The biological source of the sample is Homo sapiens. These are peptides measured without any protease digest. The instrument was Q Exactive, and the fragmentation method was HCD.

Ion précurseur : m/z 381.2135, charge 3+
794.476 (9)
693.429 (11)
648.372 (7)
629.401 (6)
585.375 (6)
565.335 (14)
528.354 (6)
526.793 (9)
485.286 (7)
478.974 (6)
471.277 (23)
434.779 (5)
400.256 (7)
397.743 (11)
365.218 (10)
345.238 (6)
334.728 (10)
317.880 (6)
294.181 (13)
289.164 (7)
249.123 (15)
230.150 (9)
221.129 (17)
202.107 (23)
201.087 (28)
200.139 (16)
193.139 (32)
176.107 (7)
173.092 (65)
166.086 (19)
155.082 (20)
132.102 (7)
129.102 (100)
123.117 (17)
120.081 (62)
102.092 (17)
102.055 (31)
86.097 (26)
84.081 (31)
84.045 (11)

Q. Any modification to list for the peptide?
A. Modifications to report: none.

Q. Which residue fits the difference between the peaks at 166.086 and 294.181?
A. Here the gap is 128.095, a match for lysine (K) with its residue mass of 128.095.

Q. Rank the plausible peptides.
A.
- AEFTKSIAKF [0.99]

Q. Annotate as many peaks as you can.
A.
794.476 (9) y7
693.429 (11) y6
648.372 (7) unassigned
629.401 (6) unassigned
585.375 (6) unassigned
565.335 (14) y5
528.354 (6) unassigned
526.793 (9) y9-H2O²⁺
485.286 (7) unassigned
478.974 (6) unassigned
471.277 (23) y8²⁺
434.779 (5) unassigned
400.256 (7) KSIA internal
397.743 (11) y7²⁺
365.218 (10) y3
345.238 (6) unassigned
334.728 (10) unassigned
317.880 (6) unassigned
294.181 (13) y2
289.164 (7) unassigned
249.123 (15) FT internal
230.150 (9) TK internal
221.129 (17) FT-CO internal
202.107 (23) unassigned
201.087 (28) b2
200.139 (16) AK internal
193.139 (32) unassigned
176.107 (7) unassigned
173.092 (65) a2
166.086 (19) y1
155.082 (20) unassigned
132.102 (7) unassigned
129.102 (100) unassigned
123.117 (17) unassigned
120.081 (62) Imm-F
102.092 (17) unassigned
102.055 (31) Imm-E
86.097 (26) Imm-L/I
84.081 (31) Imm-K-NH3
84.045 (11) Imm-E-H2O